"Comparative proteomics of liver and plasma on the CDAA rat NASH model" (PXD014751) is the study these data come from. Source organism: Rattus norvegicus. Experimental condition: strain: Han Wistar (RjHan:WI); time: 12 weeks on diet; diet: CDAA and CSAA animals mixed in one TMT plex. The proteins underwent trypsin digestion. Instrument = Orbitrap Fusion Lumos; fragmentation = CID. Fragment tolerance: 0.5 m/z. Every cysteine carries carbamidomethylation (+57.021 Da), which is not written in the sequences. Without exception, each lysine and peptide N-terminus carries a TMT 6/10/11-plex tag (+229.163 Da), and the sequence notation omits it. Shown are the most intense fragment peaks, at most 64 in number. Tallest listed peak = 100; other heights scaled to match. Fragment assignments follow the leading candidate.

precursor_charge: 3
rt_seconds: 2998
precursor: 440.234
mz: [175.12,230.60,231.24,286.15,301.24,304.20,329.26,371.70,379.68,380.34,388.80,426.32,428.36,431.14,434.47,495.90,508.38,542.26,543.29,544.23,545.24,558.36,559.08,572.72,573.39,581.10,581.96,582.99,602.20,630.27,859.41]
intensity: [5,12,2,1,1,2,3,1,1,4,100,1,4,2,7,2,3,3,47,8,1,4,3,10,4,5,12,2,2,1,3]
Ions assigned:
  175.12 y1
  304.20 y2
  388.80 y6^2+
  329.26 b1
  428.36 b2
  543.29 b3
  859.41 b6
  508.38 b7^2+
  572.72 b8^2+
  558.36 y4-NH3
  230.60 y3^2+ or y5^3+
  434.47 prec-H2O^3+
  544.23 b3 isotope
Peptide: VVDSNDRER
Assignment confidence: high
Molecular formula: C50[13C]4H92N17[15N]O20
Calculated monoisotopic mass: 1317.6840 Da
Share of listed intensity explained: 81%
Bonds covered: 6 of 8
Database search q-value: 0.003
Observed mass: 1317.680 Da